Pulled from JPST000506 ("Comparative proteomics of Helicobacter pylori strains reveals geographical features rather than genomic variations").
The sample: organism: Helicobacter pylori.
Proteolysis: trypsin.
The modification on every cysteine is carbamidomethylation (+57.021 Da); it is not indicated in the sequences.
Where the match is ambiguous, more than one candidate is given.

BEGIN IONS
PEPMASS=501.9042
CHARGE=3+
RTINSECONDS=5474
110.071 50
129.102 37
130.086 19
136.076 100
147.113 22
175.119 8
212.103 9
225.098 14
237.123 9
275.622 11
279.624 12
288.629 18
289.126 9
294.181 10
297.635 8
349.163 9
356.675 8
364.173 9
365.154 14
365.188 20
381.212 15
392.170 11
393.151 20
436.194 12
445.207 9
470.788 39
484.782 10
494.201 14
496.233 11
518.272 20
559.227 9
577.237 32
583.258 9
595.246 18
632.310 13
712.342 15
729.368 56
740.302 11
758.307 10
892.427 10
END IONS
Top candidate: QSGHTTYPNHSFK
Probability correct: 0.99
Molecular formula: C66H94N20O21 | Share of listed intensity explained: 73% | Cleavages seen: 7 of 12
Interpreted peaks: 110.07 (H immonium); 129.10 (y1-H2O); 130.09 (y1-NH3); 136.08 (Y immonium); 147.11 (y1); 212.10 (internal PN); 225.10 (internal HS); 294.18 (y2); 297.64 (b6-H2O 2+); 349.16 (internal PNH); 356.68 (y6-NH3 2+); 365.19 (y6 2+); 381.21 (y3); 392.17 (b4-H2O); 393.15 (b4-NH3); 436.19 (internal PNHS); 494.20 (b5-NH3); 496.23 (parent-NH3 3+); 518.27 (y4); 583.26 (internal PNHSF); 595.25 (b6-NH3); 632.31 (y5); 712.34 (y6-NH3); 729.37 (y6); 758.31 (b7-NH3); 892.43 (y7)